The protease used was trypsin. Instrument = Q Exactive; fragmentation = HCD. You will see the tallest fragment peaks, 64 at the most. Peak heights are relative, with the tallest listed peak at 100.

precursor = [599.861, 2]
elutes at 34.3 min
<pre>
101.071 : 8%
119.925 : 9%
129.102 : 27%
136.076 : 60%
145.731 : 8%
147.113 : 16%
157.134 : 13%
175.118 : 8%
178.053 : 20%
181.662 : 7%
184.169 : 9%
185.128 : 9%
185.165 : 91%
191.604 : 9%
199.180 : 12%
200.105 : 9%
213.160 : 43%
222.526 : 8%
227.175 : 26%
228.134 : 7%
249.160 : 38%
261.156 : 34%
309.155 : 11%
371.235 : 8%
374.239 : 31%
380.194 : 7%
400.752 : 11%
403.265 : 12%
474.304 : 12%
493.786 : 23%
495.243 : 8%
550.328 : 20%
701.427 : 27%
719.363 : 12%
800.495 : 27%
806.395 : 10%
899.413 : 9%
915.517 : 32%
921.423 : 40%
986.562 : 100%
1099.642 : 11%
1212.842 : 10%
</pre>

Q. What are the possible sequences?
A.
#1 VLADVNLAQKK (near certain)

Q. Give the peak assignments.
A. immonium Q = 101.07; y1-H2O = 129.10; y1 = 147.11; internal-LA-CO = 157.13; internal-LA = 185.13; a2 = 185.17; b2 = 213.16; internal-NL = 228.13; y7^2 = 400.75; y3 = 403.27; y4 = 474.30; y9^2 = 493.79; y10^2 = 550.33; y6 = 701.43; y7 = 800.50; y8 = 915.52; y9 = 986.56; y10 = 1099.64

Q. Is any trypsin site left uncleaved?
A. Yes, 1: after K10.

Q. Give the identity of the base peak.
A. mz=986.562; ion=y9; description=the last 9 residues (ADVNLAQKK), charge 1+

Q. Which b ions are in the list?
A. b2.